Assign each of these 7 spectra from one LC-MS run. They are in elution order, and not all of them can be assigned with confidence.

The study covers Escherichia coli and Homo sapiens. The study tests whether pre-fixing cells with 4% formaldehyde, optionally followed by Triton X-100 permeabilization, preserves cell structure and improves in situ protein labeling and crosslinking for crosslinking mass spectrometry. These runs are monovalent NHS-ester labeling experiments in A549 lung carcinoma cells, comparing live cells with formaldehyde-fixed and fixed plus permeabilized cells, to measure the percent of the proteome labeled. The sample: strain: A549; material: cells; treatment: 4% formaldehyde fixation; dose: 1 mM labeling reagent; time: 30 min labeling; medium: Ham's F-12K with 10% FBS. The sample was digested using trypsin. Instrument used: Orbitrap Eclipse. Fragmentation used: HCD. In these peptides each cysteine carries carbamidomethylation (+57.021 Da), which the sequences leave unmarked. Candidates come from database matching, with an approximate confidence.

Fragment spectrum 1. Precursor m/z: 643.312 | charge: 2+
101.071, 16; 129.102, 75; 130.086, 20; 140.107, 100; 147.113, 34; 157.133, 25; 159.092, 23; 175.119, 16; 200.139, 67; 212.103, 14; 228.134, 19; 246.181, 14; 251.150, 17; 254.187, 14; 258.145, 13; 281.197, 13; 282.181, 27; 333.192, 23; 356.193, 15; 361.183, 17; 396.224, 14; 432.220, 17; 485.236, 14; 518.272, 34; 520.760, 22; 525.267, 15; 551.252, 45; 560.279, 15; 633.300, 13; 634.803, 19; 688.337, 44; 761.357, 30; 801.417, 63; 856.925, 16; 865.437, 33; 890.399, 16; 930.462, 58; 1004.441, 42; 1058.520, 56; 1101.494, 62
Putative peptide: K[Propionyl]PNEGADGQWK
Confidence: probable, 90%
Bond coverage: 8 of 10; Residues whose order the peaks leave open: G5-A6, G8-Q9
Fragment annotation:
101.071, 16 Imm-Q; 129.102, 75 y1-H2O; 130.086, 20 y1-NH3; 140.107, 100 unassigned; 147.113, 34 y1; 157.133, 25 a1; 159.092, 23 Imm-W; 175.119, 16 unassigned; 200.139, 67 unassigned; 212.103, 14 unassigned; 228.134, 19 unassigned; 246.181, 14 unassigned; 251.150, 17 unassigned; 254.187, 14 a2; 258.145, 13 unassigned; 281.197, 13 unassigned; 282.181, 27 b2; 333.192, 23 y2; 356.193, 15 unassigned; 361.183, 17 unassigned; 396.224, 14 b3; 432.220, 17 unassigned; 485.236, 14 unassigned; 518.272, 34 y4; 520.760, 22 unassigned; 525.267, 15 b4; 551.252, 45 y10++; 560.279, 15 unassigned; 633.300, 13 y5; 634.803, 19 prec-NH3++; 688.337, 44 unassigned; 761.357, 30 y7; 801.417, 63 unassigned; 856.925, 16 unassigned; 865.437, 33 unassigned; 890.399, 16 y8; 930.462, 58 unassigned; 1004.441, 42 y9; 1058.520, 56 unassigned; 1101.494, 62 y10

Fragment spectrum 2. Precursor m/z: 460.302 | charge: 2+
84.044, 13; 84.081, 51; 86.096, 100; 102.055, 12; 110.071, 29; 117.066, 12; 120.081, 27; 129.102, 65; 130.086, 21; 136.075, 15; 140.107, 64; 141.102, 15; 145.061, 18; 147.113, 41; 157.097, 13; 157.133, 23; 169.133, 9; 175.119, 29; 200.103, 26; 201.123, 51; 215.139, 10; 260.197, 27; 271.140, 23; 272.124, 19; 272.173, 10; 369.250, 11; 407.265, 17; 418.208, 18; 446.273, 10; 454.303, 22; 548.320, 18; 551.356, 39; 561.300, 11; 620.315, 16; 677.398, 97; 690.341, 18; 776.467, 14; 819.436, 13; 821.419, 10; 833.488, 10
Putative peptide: ALK[Propionyl]PPPIK
Confidence: probable, 85%
Bond coverage: 4 of 7; Residues whose order the peaks leave open: A1-K3
Fragment annotation:
84.044, 13 unassigned; 84.081, 51 Imm-K-NH3; 86.096, 100 Imm-L/I; 102.055, 12 unassigned; 110.071, 29 unassigned; 117.066, 12 unassigned; 120.081, 27 unassigned; 129.102, 65 y1-H2O; 130.086, 21 y1-NH3; 136.075, 15 unassigned; 140.107, 64 unassigned; 141.102, 15 unassigned; 145.061, 18 unassigned; 147.113, 41 y1; 157.097, 13 unassigned; 157.133, 23 a2; 169.133, 9 unassigned; 175.119, 29 unassigned; 200.103, 26 unassigned; 201.123, 51 unassigned; 215.139, 10 unassigned; 260.197, 27 y2; 271.140, 23 unassigned; 272.124, 19 unassigned; 272.173, 10 unassigned; 369.250, 11 b3; 407.265, 17 unassigned; 418.208, 18 unassigned; 446.273, 10 unassigned; 454.303, 22 y4; 548.320, 18 unassigned; 551.356, 39 y5; 561.300, 11 unassigned; 620.315, 16 unassigned; 677.398, 97 unassigned; 690.341, 18 unassigned; 776.467, 14 unassigned; 819.436, 13 unassigned; 821.419, 10 unassigned; 833.488, 10 unassigned

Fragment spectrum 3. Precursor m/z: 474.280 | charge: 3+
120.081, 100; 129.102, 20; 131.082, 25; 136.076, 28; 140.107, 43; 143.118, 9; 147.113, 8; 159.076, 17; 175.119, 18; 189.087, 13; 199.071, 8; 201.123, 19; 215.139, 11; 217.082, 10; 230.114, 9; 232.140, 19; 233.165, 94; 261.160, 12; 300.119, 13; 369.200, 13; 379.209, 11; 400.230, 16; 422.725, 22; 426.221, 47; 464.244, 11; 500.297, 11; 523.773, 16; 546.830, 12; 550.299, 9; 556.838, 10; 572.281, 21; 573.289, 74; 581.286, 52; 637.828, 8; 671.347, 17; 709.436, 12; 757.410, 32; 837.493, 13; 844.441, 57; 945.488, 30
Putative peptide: SAAVAK[Propionyl]QALAHGLK
Confidence: uncertain, 40%
Fragment annotation:
120.081, 100 unassigned; 129.102, 20 y1-H2O; 131.082, 25 a2; 136.076, 28 unassigned; 140.107, 43 unassigned; 143.118, 9 unassigned; 147.113, 8 y1; 159.076, 17 b2; 175.119, 18 unassigned; 189.087, 13 unassigned; 199.071, 8 unassigned; 201.123, 19 unassigned; 215.139, 11 unassigned; 217.082, 10 unassigned; 230.114, 9 b3; 232.140, 19 unassigned; 233.165, 94 unassigned; 261.160, 12 unassigned; 300.119, 13 unassigned; 369.200, 13 unassigned; 379.209, 11 unassigned; 400.230, 16 unassigned; 422.725, 22 unassigned; 426.221, 47 unassigned; 464.244, 11 unassigned; 500.297, 11 unassigned; 523.773, 16 unassigned; 546.830, 12 y10++; 550.299, 9 unassigned; 556.838, 10 unassigned; 572.281, 21 unassigned; 573.289, 74 unassigned; 581.286, 52 unassigned; 637.828, 8 unassigned; 671.347, 17 unassigned; 709.436, 12 y7; 757.410, 32 unassigned; 837.493, 13 y8; 844.441, 57 unassigned; 945.488, 30 unassigned

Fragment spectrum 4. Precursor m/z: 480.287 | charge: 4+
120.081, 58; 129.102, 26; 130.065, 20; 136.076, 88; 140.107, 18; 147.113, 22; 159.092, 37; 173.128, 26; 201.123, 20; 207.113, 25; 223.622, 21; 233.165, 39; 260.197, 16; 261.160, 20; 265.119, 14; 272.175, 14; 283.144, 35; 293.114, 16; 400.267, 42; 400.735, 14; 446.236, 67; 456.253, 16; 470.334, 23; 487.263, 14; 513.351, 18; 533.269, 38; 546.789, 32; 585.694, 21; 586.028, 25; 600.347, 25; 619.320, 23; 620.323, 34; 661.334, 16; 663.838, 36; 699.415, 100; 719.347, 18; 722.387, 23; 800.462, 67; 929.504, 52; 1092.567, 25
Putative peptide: YTRPTPVQK[Propionyl]HAIPIIK
Confidence: outside chance, 35%
Fragment annotation:
120.081, 58 unassigned; 129.102, 26 y1-H2O; 130.065, 20 unassigned; 136.076, 88 Imm-Y; 140.107, 18 unassigned; 147.113, 22 y1; 159.092, 37 unassigned; 173.128, 26 unassigned; 201.123, 20 unassigned; 207.113, 25 unassigned; 223.622, 21 unassigned; 233.165, 39 unassigned; 260.197, 16 y2; 261.160, 20 unassigned; 265.119, 14 b2; 272.175, 14 unassigned; 283.144, 35 unassigned; 293.114, 16 unassigned; 400.267, 42 unassigned; 400.735, 14 unassigned; 446.236, 67 unassigned; 456.253, 16 unassigned; 470.334, 23 y4; 487.263, 14 unassigned; 513.351, 18 unassigned; 533.269, 38 unassigned; 546.789, 32 unassigned; 585.694, 21 y15+++; 586.028, 25 y15+++ iso1; 600.347, 25 unassigned; 619.320, 23 b5; 620.323, 34 unassigned; 661.334, 16 unassigned; 663.838, 36 unassigned; 699.415, 100 unassigned; 719.347, 18 unassigned; 722.387, 23 unassigned; 800.462, 67 unassigned; 929.504, 52 unassigned; 1092.567, 25 unassigned

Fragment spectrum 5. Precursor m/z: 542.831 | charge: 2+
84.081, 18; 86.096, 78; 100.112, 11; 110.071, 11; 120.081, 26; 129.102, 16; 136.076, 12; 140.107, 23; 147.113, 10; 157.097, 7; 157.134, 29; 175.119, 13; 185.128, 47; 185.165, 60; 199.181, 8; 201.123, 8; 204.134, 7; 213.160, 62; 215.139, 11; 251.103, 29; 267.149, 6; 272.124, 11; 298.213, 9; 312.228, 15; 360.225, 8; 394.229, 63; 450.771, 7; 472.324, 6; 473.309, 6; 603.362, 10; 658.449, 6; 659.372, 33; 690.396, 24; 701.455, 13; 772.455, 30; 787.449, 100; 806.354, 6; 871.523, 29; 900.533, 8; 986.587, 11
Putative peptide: ALLPSMIK[Propionyl]R
Confidence: probable, 90%
Bond coverage: 6 of 8; Residues whose order the peaks leave open: A1-L2, I7-K8
Fragment annotation:
84.081, 18 unassigned; 86.096, 78 Imm-L/I; 100.112, 11 unassigned; 110.071, 11 unassigned; 120.081, 26 unassigned; 129.102, 16 unassigned; 136.076, 12 unassigned; 140.107, 23 unassigned; 147.113, 10 unassigned; 157.097, 7 unassigned; 157.134, 29 a2; 175.119, 13 y1; 185.128, 47 b2; 185.165, 60 unassigned; 199.181, 8 unassigned; 201.123, 8 unassigned; 204.134, 7 unassigned; 213.160, 62 unassigned; 215.139, 11 unassigned; 251.103, 29 unassigned; 267.149, 6 unassigned; 272.124, 11 unassigned; 298.213, 9 b3; 312.228, 15 unassigned; 360.225, 8 unassigned; 394.229, 63 y6++; 450.771, 7 y7++; 472.324, 6 y3; 473.309, 6 unassigned; 603.362, 10 y4; 658.449, 6 unassigned; 659.372, 33 unassigned; 690.396, 24 y5; 701.455, 13 unassigned; 772.455, 30 unassigned; 787.449, 100 y6; 806.354, 6 unassigned; 871.523, 29 unassigned; 900.533, 8 y7; 986.587, 11 unassigned

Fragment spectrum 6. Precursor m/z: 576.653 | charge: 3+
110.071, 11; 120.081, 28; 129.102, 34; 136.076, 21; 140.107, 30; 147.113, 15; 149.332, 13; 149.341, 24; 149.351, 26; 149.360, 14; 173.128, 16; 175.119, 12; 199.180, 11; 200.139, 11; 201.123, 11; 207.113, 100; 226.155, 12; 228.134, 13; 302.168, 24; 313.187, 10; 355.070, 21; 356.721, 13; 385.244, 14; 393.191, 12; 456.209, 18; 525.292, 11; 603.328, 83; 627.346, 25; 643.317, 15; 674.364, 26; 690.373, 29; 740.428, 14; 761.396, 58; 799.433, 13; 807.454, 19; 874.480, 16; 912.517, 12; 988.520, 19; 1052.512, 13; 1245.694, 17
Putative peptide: SLK[Propionyl]QNINLSAPIMSR
Confidence: probable, 90%
Bond coverage: 10 of 14; Residues whose order the peaks leave open: S1-L2, Q4-N5, P11-I12, M13-S14
Fragment annotation:
110.071, 11 unassigned; 120.081, 28 unassigned; 129.102, 34 unassigned; 136.076, 21 unassigned; 140.107, 30 unassigned; 147.113, 15 unassigned; 149.332, 13 unassigned; 149.341, 24 unassigned; 149.351, 26 unassigned; 149.360, 14 unassigned; 173.128, 16 a2; 175.119, 12 y1; 199.180, 11 unassigned; 200.139, 11 unassigned; 201.123, 11 b2; 207.113, 100 unassigned; 226.155, 12 unassigned; 228.134, 13 unassigned; 302.168, 24 y5++; 313.187, 10 unassigned; 355.070, 21 unassigned; 356.721, 13 unassigned; 385.244, 14 b3; 393.191, 12 y3; 456.209, 18 unassigned; 525.292, 11 unassigned; 603.328, 83 y5; 627.346, 25 b5; 643.317, 15 unassigned; 674.364, 26 y6; 690.373, 29 unassigned; 740.428, 14 b6; 761.396, 58 y7; 799.433, 13 unassigned; 807.454, 19 unassigned; 874.480, 16 y8; 912.517, 12 unassigned; 988.520, 19 y9; 1052.512, 13 unassigned; 1245.694, 17 unassigned

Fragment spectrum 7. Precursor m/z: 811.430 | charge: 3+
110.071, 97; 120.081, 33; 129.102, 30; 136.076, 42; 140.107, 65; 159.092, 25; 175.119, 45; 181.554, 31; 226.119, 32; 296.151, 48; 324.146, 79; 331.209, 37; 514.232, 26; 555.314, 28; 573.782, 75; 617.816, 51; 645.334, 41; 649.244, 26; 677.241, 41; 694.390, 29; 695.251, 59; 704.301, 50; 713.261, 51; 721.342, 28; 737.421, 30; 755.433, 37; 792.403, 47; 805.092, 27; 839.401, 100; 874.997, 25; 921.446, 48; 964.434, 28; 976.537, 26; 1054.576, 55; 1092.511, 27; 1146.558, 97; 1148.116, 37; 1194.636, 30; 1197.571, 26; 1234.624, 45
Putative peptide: HWMLDK[Propionyl]LTGVFAPRPSTGPHK selected as M+1
Confidence: uncertain, 40%
Fragment annotation:
110.071, 97 Imm-H; 120.081, 33 Imm-F; 129.102, 30 y1-H2O; 136.076, 42 unassigned; 140.107, 65 unassigned; 159.092, 25 Imm-W; 175.119, 45 unassigned; 181.554, 31 unassigned; 226.119, 32 unassigned; 296.151, 48 a2; 324.146, 79 b2; 331.209, 37 unassigned; 514.232, 26 unassigned; 555.314, 28 unassigned; 573.782, 75 unassigned; 617.816, 51 unassigned; 645.334, 41 unassigned; 649.244, 26 unassigned; 677.241, 41 unassigned; 694.390, 29 unassigned; 695.251, 59 unassigned; 704.301, 50 unassigned; 713.261, 51 unassigned; 721.342, 28 unassigned; 737.421, 30 unassigned; 755.433, 37 unassigned; 792.403, 47 unassigned; 805.092, 27 prec-H2O+++; 839.401, 100 unassigned; 874.997, 25 y16++; 921.446, 48 unassigned; 964.434, 28 unassigned; 976.537, 26 y9; 1054.576, 55 y19++; 1092.511, 27 unassigned; 1146.558, 97 unassigned; 1148.116, 37 unassigned; 1194.636, 30 y11; 1197.571, 26 unassigned; 1234.624, 45 unassigned